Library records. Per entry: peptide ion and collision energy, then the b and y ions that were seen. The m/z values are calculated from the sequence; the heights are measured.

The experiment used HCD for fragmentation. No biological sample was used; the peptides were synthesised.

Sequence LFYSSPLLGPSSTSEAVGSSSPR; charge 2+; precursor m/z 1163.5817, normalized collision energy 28
[175.12]=0.9 y1 / [261.16]=21.1 b2 / [272.17]=8.2 y2 / [359.20]=6.2 y3
[424.22]=10.8 b3 / [446.24]=6.2 y4 / [511.26]=3.8 b4 / [533.27]=4.2 y5
[590.29]=31.6 y6 / [598.29]=6.5 b5 / [674.82]=2.5 y14^2 / [689.36]=8.8 y7
[695.34]=3.1 b6 / [703.33]=2.9 y15^2 / [759.87]=5.0 y16^2 / [760.39]=13.8 y8
[808.42]=11.7 b7 / [864.94]=52.1 y18^2 / [889.44]=3.1 y9 / [908.46]=8.7 y19^2
[921.51]=13.9 b8 / [951.97]=1.6 y20^2 / [976.47]=6.6 y10 / [978.53]=7.6 b9
[1033.51]=2.3 y21^2 / [1077.52]=5.2 y11 / [1107.04]=0.5 y22^2 / [1162.61]=0.6 b11
[1164.55]=14.9 y12 / [1251.58]=2.5 y13 / [1348.63]=47.6 y14 / [1405.66]=100.0 y15
[1518.74]=20.5 y16 / [1631.82]=2.2 y17 / [1728.88]=22.2 y18 / [1736.87]=0.5 b17
[1815.91]=2.4 y19 / [1902.94]=1.5 y20

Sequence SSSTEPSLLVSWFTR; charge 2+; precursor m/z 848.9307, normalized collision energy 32
[175.07]=6.8 b2 / [175.12]=2.8 y1 / [262.10]=0.8 b3 / [276.17]=2.6 y2
[363.15]=1.8 b4 / [423.24]=4.7 y3 / [492.19]=2.8 b5 / [589.25]=0.3 b6
[603.34]=7.4 y10^2 / [609.31]=4.8 y4 / [696.35]=19.9 y5 / [789.36]=0.6 b8
[795.41]=17.3 y6 / [902.45]=0.3 b9 / [908.50]=16.6 y7 / [1021.58]=5.8 y8
[1108.61]=7.5 y9 / [1205.67]=100.0 y10 / [1334.71]=6.9 y11 / [1435.76]=2.1 y12
[1522.79]=1.0 y13

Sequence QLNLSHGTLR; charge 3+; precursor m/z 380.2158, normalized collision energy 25
[175.12]=13.5 y1 / [242.15]=2.0 b2 / [288.20]=6.3 y2 / [292.17]=75.5 y5^2
[335.69]=75.5 y6^2 / [389.25]=8.8 y3 / [392.23]=36.0 y7^2 / [446.27]=100.0 y4
[449.25]=75.9 y8^2 / [505.79]=13.0 y9^2 / [583.33]=43.2 y5 / [670.36]=34.4 y6
[783.45]=4.8 y7

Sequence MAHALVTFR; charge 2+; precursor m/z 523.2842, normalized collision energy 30
[175.12]=5.0 y1 / [203.08]=2.6 b2 / [322.19]=3.5 y2 / [340.14]=29.6 b3
[411.18]=10.7 b4 / [422.25]=100.0 y7^2 / [423.24]=8.0 y3 / [457.76]=17.4 y8^2
[522.30]=19.8 y4 / [524.26]=5.0 b5 / [623.33]=2.8 b6 / [635.39]=43.0 y5
[706.42]=64.6 y6 / [843.48]=13.0 y7 / [914.52]=5.6 y8

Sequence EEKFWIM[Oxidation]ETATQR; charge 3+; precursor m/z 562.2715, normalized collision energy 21
[159.09]=2.7 W immonium / [175.12]=5.9 y1 / [202.62]=1.8 y3^2 / [238.13]=2.7 y4^2
[259.09]=4.9 b2 / [288.66]=11.5 y5^2 / [303.18]=7.6 y2 / [353.18]=5.2 y6^2
[360.67]=0.7 b5^2 / [387.19]=1.8 b3 / [404.23]=46.8 y3 / [417.21]=3.4 b6^2
[426.70]=92.9 y7^2 / [475.26]=78.2 y4 / [483.24]=31.9 y8^2 / [490.73]=11.2 b7^2
[534.26]=3.6 b4 / [555.25]=7.0 b8^2 / [576.31]=71.4 y5 / [605.78]=7.1 b9^2
[641.29]=2.4 b10^2 / [649.81]=4.6 y10^2 / [705.35]=100.0 y6 / [713.86]=30.2 y11^2
[720.34]=9.7 b5 / [778.38]=4.3 y12^2 / [833.42]=11.2 b6 / [852.39]=42.6 y7
[965.47]=1.2 y8 / [980.45]=1.6 b7 / [1109.50]=1.9 b8

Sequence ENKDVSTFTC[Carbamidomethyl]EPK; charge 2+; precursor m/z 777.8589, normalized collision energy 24
[244.17]=55.4 y2 / [487.21]=17.7 b4 / [586.28]=44.1 b5 / [656.32]=81.8 y11^2
[713.34]=52.9 y12^2 / [882.40]=22.5 y7 / [969.43]=100.0 y8 / [1068.50]=46.9 y9
[1183.53]=67.3 y10

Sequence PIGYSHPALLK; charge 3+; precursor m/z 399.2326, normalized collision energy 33
[147.11]=62.8 y1 / [211.14]=22.2 b2 / [260.20]=30.5 y2 / [268.17]=11.3 b3
[271.19]=24.1 y5^2 / [328.16]=13.0 b6^2 / [339.72]=14.3 y6^2 / [373.28]=17.7 y3
[376.69]=6.9 b7^2 / [383.23]=13.7 y7^2 / [412.21]=40.7 b8^2 / [431.23]=4.7 b4
[444.32]=20.8 y4 / [464.77]=6.7 y8^2 / [468.75]=7.1 b9^2 / [493.28]=27.6 y9^2
[518.26]=10.0 b5 / [541.37]=100.0 y5 / [549.82]=6.4 y10^2 / [655.32]=19.2 b6
[678.43]=12.5 y6 / [765.46]=23.9 y7 / [823.41]=2.9 b8 / [928.53]=4.7 y8
[985.55]=13.2 y9

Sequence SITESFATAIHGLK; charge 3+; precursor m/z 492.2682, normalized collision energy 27
[147.11]=7.1 y1 / [159.11]=2.9 y3^2 / [201.12]=43.4 b2 / [227.64]=1.2 y4^2
[260.20]=1.9 y2 / [302.17]=5.5 b3 / [317.22]=11.6 y3 / [319.70]=1.4 y6^2
[370.23]=5.2 y7^2 / [405.75]=4.8 y8^2 / [431.21]=0.6 b4 / [454.28]=17.3 y4
[479.28]=7.8 y9^2 / [522.80]=39.1 y10^2 / [567.36]=12.4 y5 / [587.32]=14.8 y11^2
[637.84]=100.0 y12^2 / [694.38]=1.1 y13^2 / [739.45]=33.8 y7 / [810.48]=34.3 y8
[957.55]=15.0 y9 / [1044.58]=38.2 y10 / [1173.63]=0.5 y11